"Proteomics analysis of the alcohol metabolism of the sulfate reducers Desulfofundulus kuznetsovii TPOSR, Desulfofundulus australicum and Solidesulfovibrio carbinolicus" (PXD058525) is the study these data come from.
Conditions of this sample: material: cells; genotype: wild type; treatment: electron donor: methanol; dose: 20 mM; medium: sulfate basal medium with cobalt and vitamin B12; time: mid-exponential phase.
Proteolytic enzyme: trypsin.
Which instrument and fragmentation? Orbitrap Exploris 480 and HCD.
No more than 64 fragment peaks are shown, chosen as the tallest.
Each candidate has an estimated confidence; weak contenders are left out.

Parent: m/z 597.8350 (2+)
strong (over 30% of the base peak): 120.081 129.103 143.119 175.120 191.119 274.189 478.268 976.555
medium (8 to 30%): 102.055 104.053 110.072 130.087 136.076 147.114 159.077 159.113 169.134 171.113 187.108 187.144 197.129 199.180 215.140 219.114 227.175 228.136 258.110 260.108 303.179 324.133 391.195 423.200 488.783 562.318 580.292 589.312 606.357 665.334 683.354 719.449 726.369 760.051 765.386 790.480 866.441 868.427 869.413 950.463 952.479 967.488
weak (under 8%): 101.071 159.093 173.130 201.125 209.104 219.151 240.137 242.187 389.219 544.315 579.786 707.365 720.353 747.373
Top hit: AFGEALKPSFK (prob. 99%)
Modified residues: none
Elemental formula: C57H87N13O15
Calculated monoisotopic mass: 1193.6445 Da
Mass error: +9.2 ppm
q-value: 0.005
Source protein: Serine hydroxymethyltransferase (glyA, A0A4P6HII6)
Precursor neutral mass: 1193.655 Da
Stretches of unproven order: G3-E4, P8-F10
Annotated peaks: 102.055: immonium E; 120.081: immonium F; 129.103: y1-H2O; 130.087: y1-NH3; 147.114: y1; 191.119: a2; 219.114: b2; 258.110: internal GEA; 478.268: y4; 488.783: y9++; 562.318: y10++; 589.312: precursor-NH3++; 606.357: y5; 719.449: y6; 790.480: y7; 976.555: y9